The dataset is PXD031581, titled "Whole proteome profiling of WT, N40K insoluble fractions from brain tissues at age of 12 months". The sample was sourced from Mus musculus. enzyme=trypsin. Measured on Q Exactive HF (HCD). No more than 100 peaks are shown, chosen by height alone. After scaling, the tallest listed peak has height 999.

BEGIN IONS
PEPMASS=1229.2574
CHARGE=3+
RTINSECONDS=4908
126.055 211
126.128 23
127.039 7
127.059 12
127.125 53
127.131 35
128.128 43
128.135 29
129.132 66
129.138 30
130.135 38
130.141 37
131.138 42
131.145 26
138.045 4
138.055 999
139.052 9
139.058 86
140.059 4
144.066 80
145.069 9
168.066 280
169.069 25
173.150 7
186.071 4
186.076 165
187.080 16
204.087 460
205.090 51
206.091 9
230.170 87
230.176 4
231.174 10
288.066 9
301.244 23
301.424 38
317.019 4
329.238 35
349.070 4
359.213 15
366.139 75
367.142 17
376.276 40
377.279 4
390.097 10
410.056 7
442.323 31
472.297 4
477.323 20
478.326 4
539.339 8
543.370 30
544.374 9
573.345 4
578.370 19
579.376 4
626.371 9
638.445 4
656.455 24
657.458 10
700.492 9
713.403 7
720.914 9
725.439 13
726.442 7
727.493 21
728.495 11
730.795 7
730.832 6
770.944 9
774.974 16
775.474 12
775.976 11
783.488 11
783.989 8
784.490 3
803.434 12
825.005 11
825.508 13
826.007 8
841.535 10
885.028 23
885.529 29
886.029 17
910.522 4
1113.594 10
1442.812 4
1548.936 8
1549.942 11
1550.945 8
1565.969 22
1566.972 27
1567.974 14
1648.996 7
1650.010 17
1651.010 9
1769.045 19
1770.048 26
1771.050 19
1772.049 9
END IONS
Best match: (tmt)-VLTLANFTTK(tmt) plus an N-glycan near 2118 Da; its composition is open, taking the precursor as the M+2 isotope peak (prob. 0.90)
Precursor neutral mass: 3684.750 Da
Interpreted peaks: 376.276 (y1), 477.323 (y2), 578.370 (y3), 725.439 (y4), 329.238 (b1), 442.323 (b2), 543.370 (b3), 656.455 (b4), 727.493 (b5), 301.244 (a1), 138.055 (ox HexNAc fragment), 144.066 (ox HexNAc fragment), 168.066 (ox HexNAc-2H2O), 186.076 (ox HexNAc-H2O), 204.087 (ox HexNAc), 366.139 (ox HexHexNAc), 783.488 (Y0^2), 885.028 (Y1^2), 1565.969 (Y0), 1769.045 (Y1), 230.170 (cleaved tag), 126.128 (tag reporter), 127.125 (tag reporter), 127.131 (tag reporter), 128.128 (tag reporter), 128.135 (tag reporter), 129.132 (tag reporter), 129.138 (tag reporter), 130.135 (tag reporter), 130.141 (tag reporter), 131.138 (tag reporter), 131.145 (tag reporter), 139.058 (ox HexNAc fragment M+1), 145.069 (ox HexNAc fragment M+1), 169.069 (ox HexNAc-2H2O M+1), 187.080 (ox HexNAc-H2O M+1), 205.090 (ox HexNAc M+1), 206.091 (ox HexNAc M+2), 231.174 (cleaved tag M+1), 367.142 (ox HexHexNAc M+1), 377.279 (y1 M+1), 478.326 (y2 M+1), 544.374 (b3 M+1), 579.376 (y3 M+1), 657.458 (b4 M+1), 726.442 (y4 M+1), 728.495 (b5 M+1), 783.989 (Y0^2 M+1), 784.490 (Y0^2 M+2), 885.529 (Y1^2 M+1), 886.029 (Y1^2 M+2), 1566.972 (Y0 M+1), 1567.974 (Y0 M+2), 1770.048 (Y1 M+1), 1771.050 (Y1 M+2), 1772.049 (Y1 M+3)